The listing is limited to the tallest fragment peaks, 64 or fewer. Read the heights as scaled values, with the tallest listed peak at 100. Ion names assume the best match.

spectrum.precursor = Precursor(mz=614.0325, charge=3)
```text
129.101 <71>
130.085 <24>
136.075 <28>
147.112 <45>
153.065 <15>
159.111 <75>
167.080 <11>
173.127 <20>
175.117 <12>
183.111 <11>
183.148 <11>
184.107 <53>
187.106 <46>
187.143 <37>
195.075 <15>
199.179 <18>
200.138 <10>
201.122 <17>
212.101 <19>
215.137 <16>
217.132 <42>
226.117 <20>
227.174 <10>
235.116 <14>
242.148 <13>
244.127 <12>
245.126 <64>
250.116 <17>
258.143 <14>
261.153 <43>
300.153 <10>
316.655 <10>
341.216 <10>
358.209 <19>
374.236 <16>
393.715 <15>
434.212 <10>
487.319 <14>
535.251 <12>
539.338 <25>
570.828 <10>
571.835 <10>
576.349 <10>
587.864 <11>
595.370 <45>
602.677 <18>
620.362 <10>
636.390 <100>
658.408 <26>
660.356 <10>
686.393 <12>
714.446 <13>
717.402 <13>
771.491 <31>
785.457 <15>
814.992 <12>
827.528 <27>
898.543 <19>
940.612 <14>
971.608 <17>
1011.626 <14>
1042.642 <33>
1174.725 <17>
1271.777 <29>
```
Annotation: {"y1-H2O": 129.101, "y1-NH3": 130.085, "y1": 147.112, "a2": 184.107, "b2-NH3": 195.075, "b2": 212.101, "y2-NH3": 244.127, "y2": 261.153, "internal LQV": 341.216, "internal PFL": 358.209, "y3": 374.236, "y4": 487.319, "y9++": 539.338, "y10++": 587.864, "y11++": 636.390, "internal PPHLLQ": 686.393, "y6": 714.446, "y14++": 814.992, "y7": 827.528, "y8": 940.612, "y10": 1174.725, "y11": 1271.777}
Interpretation: NPPFLPPHLLQVLLNK
Confidence in the match: confident, 99%
Mass error: -0.8 ppm | Cleavages seen: 11 of 15 | Stretches of unproven order: N1-P2, P3-L5, Q11-V12

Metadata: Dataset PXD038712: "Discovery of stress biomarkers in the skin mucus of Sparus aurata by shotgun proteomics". Organism(s): Sparus aurata. Recorded for this sample: material: skin mucus; treatment: repeated net-handling. Cleaved with trypsin. Recorded on Q Exactive.